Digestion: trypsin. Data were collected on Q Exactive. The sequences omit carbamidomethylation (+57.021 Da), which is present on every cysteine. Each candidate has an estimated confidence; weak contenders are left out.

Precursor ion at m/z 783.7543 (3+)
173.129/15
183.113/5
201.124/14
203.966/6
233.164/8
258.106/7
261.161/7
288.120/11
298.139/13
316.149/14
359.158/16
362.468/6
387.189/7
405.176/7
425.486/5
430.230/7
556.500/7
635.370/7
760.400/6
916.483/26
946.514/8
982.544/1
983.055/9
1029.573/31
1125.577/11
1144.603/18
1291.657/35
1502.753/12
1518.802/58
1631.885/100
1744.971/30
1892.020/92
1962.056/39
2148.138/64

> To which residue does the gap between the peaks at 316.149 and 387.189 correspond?
The difference is 71.040, which corresponds to alanine (A), residue mass 71.037.

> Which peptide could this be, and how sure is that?
VTDAAFIINLFDLGGEQRLEK (99%)

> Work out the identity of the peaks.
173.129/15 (a2)
183.113/5 (b2-H2O)
201.124/14 (b2)
203.966/6 (n/a)
233.164/8 (internal FI-CO)
258.106/7 (internal EQ)
261.161/7 (internal FI)
288.120/11 (internal TDA)
298.139/13 (b3-H2O)
316.149/14 (b3)
359.158/16 (internal TDAA)
362.468/6 (n/a)
387.189/7 (b4)
405.176/7 (internal DAAF)
425.486/5 (n/a)
430.230/7 (y7 2+)
556.500/7 (n/a)
635.370/7 (n/a)
760.400/6 (n/a)
916.483/26 (y8)
946.514/8 (y16 2+)
982.544/1 (n/a)
983.055/9 (n/a)
1029.573/31 (y9)
1125.577/11 (y20 2+)
1144.603/18 (y10)
1291.657/35 (y11)
1502.753/12 (n/a)
1518.802/58 (y13)
1631.885/100 (y14)
1744.971/30 (y15)
1892.020/92 (y16)
1962.056/39 (n/a)
2148.138/64 (n/a)

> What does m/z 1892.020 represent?
That peak, m/z 1892.020, is y16: the last 16 residues (FIINLFDLGGEQRLEK), charge 1+.

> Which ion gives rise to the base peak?
The identity of the m/z 1631.885 peak is y14: the last 14 residues (INLFDLGGEQRLEK), charge 1+.

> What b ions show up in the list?
b2, b3 and b4.

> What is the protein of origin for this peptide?
Adenine phosphoribosyltransferase (apt, Q8ZRA2, Salmonella typhimurium), residues 149 to 169; it is shared, with other genes numbering 3.